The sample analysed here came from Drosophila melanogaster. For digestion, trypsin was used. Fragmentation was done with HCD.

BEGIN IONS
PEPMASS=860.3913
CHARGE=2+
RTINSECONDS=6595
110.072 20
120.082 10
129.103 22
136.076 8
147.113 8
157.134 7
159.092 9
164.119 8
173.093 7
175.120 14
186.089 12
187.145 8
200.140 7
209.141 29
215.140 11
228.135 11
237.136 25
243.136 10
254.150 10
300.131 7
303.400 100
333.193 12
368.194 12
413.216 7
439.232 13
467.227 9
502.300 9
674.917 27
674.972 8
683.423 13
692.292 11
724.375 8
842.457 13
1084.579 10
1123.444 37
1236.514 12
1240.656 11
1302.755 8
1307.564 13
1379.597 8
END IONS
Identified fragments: y1 +K (147.113), y2 +W (333.193), y5 +EDD (692.292), y9 (1123.444), y10 +L (1236.514), y11 +A (1307.564), b3 +GGI (228.135), b5 +NA (413.216), y1-18 (129.103), b6-17 (467.227), a3 (200.140), W immonium (159.092)
Candidate: GGINAALGNMEEDDWK, probability 0.90
PTMs: none; Precursor error: +6.4 ppm; Share of listed intensity explained: 27%; Bond coverage: 7 of 15; Measured neutral mass: 1718.768 Da; Peptide ends: one end was not made by the enzyme